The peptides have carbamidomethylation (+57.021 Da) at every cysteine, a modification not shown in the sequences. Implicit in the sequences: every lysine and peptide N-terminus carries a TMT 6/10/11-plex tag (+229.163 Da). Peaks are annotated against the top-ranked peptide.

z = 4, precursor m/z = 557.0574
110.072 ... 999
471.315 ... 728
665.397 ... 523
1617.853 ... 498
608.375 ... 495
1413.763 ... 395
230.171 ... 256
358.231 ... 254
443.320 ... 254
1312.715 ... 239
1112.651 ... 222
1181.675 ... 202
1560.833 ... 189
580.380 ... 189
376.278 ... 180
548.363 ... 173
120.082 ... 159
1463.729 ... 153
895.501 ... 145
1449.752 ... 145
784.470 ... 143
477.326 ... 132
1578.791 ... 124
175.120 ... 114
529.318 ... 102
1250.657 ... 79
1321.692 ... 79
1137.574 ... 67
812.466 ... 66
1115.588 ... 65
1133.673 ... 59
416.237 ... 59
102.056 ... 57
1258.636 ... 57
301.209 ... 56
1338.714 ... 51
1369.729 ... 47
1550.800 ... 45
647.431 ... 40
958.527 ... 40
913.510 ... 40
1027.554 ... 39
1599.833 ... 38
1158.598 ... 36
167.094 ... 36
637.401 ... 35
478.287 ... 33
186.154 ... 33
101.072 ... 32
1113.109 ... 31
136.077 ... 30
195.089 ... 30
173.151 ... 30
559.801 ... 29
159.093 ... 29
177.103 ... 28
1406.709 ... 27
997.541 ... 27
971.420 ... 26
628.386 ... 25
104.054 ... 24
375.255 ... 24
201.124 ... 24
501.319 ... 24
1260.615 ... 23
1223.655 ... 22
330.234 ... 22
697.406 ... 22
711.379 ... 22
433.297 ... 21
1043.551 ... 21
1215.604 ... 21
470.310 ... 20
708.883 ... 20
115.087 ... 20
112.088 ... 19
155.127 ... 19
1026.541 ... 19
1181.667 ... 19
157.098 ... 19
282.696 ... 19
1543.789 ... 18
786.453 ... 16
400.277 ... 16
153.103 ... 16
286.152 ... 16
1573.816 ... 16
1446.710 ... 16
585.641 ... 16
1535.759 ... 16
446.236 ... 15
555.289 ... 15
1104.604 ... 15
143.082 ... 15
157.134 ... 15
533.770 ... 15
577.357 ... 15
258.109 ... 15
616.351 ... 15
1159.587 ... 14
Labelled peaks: -
Top hit: unknown
Neutral mass: 2224.200 Da

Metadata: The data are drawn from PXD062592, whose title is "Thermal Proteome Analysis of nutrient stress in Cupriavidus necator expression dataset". The sample was obtained from Cupriavidus necator H16. The sample: strain: H16; material: cells. Digestion was done with trypsin. The instrument was Q Exactive. Fragments with a clear isotope pattern were recalculated as singly charged ions.